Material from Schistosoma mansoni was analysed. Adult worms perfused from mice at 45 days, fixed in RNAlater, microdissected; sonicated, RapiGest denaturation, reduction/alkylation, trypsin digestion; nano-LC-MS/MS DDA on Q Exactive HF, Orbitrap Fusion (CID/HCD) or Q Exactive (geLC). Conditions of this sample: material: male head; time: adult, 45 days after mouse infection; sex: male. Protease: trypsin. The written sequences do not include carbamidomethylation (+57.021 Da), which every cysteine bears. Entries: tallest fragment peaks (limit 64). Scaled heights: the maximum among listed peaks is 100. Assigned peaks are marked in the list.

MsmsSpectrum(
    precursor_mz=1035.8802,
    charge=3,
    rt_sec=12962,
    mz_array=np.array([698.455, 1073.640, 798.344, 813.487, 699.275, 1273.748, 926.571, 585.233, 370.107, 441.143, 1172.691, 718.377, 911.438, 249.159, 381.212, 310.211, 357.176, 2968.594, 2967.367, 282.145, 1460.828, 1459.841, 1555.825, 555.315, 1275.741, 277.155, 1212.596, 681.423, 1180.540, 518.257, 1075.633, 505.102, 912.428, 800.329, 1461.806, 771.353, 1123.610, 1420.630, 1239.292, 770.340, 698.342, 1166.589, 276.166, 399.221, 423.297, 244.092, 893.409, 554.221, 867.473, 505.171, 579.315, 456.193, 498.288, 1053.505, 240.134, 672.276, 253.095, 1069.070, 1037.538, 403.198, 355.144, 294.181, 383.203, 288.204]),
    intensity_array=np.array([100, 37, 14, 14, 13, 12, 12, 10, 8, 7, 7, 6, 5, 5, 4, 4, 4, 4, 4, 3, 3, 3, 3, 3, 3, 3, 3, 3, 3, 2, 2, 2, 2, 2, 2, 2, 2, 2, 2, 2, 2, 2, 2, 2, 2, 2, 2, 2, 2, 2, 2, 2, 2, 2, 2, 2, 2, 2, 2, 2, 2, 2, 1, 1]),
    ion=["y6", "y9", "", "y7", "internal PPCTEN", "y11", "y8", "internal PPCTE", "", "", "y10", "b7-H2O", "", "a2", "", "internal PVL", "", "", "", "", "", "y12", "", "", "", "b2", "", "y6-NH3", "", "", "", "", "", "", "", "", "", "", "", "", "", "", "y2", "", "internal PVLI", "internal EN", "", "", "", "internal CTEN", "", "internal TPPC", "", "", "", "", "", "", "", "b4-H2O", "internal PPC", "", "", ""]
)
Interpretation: YLGSLTTPPCTENVLWTVFIDPVLITR
Confidence: probable, 90%
Lower-ranked matches: nothing close
PTMs: only the fixed ones; Chemical formula: C144H225N33O41S; Mass error: -2.2 ppm; Backbone bonds with an ion: 9 of 26